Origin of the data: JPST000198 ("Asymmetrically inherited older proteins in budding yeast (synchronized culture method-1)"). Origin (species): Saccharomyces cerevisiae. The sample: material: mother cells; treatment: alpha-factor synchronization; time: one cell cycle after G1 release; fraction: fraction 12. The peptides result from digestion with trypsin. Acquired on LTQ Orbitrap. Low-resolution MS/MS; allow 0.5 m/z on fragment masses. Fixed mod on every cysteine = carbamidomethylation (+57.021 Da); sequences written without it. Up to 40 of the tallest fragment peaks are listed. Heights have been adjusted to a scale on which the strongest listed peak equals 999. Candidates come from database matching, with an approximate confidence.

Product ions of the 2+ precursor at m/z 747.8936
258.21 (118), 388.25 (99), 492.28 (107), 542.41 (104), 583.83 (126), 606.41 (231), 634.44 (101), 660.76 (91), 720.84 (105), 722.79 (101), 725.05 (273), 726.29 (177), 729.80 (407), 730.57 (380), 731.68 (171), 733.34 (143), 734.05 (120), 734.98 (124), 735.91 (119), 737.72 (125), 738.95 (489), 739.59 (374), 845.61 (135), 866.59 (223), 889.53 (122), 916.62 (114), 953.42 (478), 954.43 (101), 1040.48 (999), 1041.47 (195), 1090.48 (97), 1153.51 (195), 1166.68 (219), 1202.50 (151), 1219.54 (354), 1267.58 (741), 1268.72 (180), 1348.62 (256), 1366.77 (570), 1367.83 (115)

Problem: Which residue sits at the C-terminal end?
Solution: Lysine (K).

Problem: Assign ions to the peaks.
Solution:
492.28,y4
542.41,b5
606.41,y5
634.44,y11(2+)
738.95,precursor-H2O(2+)
889.53,b8
953.42,y8
954.43,y8 iso1
1040.48,y9
1041.47,y9 iso1
1090.48,b10
1153.51,y10
1202.50,b11-NH3
1219.54,b11
1267.58,y11
1268.72,y11 iso1
1348.62,b12
1366.77,y12
1367.83,y12 iso1

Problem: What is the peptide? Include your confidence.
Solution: KVNLSSLFNSEEK (prob. 0.99)

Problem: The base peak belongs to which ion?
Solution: Peak m/z 1040.48 -> y9: the last 9 residues (SSLFNSEEK), charge 1+.

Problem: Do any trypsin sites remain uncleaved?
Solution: 1 missed: after K1.

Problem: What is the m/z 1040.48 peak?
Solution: For m/z 1040.48, the assignment is y9: the last 9 residues (SSLFNSEEK), charge 1+.

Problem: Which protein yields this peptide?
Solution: WD repeat-containing protein JIP5 (JIP5, Q06214), residues 166 to 178.